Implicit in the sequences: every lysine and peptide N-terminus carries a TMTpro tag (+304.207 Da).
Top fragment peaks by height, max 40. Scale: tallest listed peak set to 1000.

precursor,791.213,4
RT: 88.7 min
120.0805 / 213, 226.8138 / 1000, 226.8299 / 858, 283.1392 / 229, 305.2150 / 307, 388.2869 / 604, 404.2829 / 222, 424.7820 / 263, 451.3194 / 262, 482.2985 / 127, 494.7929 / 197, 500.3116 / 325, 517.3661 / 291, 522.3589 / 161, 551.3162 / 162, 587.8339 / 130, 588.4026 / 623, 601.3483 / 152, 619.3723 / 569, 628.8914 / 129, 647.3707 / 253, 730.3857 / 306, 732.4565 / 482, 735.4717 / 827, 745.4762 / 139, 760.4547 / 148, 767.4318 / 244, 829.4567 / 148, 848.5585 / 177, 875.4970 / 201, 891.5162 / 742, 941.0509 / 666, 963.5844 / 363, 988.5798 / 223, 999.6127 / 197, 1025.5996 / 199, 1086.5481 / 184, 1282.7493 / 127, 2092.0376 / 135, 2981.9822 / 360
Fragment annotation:
- imm F, 120.0805
- PAN internal, 283.1392
- intact tag, 305.2150
- b(1), 404.2829
- y(1), 451.3194
- y(7) 2+, 500.3116
- b(2), 517.3661
- y(2), 522.3589
- b(3), 588.4026
- y(3), 619.3723
- y(4), 732.4565
- b(4), 735.4717
- b(5), 848.5585
- b(11) 2+, 891.5162
- b(12) 2+, 941.0509
- b(6), 963.5844
- y(7), 999.6127
Matches:
#1 VLAFLDAEDAKVPANPGILN[-17.0265]AK (confidence 75%)

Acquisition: The enzyme used for digestion was trypsin. Acquired on Orbitrap Fusion Lumos.